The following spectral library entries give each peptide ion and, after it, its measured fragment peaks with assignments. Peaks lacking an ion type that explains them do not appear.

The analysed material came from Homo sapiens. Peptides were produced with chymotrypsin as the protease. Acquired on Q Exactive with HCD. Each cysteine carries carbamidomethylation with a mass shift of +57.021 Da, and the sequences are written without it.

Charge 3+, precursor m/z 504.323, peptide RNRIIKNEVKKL
132.10	2	y1
214.13	1	b3 2+
228.17	2	internal VK
243.17	3	y2-NH3
257.20	4	internal KK
260.20	21	y2
356.27	1	internal VKK
388.29	3	y3
391.26	1	b6 2+
439.77	1	b7-NH3 2+
448.28	1	b7 2+
487.36	1	y4
498.32	14	precursor-H2O 3+
498.65	20	precursor-NH3 3+
512.80	22	b8 2+
523.31	1	b4-NH3
553.83	4	b9-NH3 2+
562.34	20	b9 2+
617.38	1	b10-H2O 2+
617.87	10	b10-NH3 2+
626.39	100	b10 2+
690.43	5	b11 2+
690.93	5	b11 2+ isotope
Probability correct: 0.99

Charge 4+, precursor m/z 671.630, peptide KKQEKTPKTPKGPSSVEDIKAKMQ
129.10	100	b2 2+
130.05	18	y1-NH3
147.08	38	y1
226.15	25	internal PK
257.20	15	b2
278.12	19	y2
303.18	16	y5 2+
359.72	66	y6 2+
406.21	11	y3
417.23	14	y7 2+
477.25	41	y4
481.75	8	y8 2+
484.80	17	b8 2+
514.30	8	b4
526.32	9	b9-H2O 2+
535.32	21	b9 2+
538.96	32	y15 3+
572.64	12	y16 3+
574.67	6	b16 3+
575.00	8	b16 3+ isotope
605.34	41	y5
617.68	7	b17 3+
639.60	18	y23 4+
639.85	28	y23 4+ isotope
640.11	18	y23 4+ 2nd isotope
642.40	9	b5
647.69	8	y18 3+
647.90	10	b11 2+
648.02	13	y18 3+ isotope
656.03	17	b18 3+
656.36	30	b18 3+ isotope
667.13	45	precursor-H2O 4+
667.37	90	precursor-NH3 4+
667.62	95	precursor-NH3 4+ isotope
695.36	28	y13 2+
718.43	16	y6
743.44	15	b6
759.40	11	y14 2+
767.08	8	y21 3+
807.93	49	y15 2+
809.77	24	y22 3+
833.45	16	y7
846.48	14	b23 3+
852.47	19	y23 3+
858.46	11	y16 2+
861.50	9	b16 2+
926.02	7	b17 2+
962.50	19	y8
968.59	9	b8
971.02	7	y18 2+
975.03	9	b18-NH3 2+
983.53	43	b18 2+
1040.08	12	b19 2+
1069.64	12	b9
Probability correct: 0.90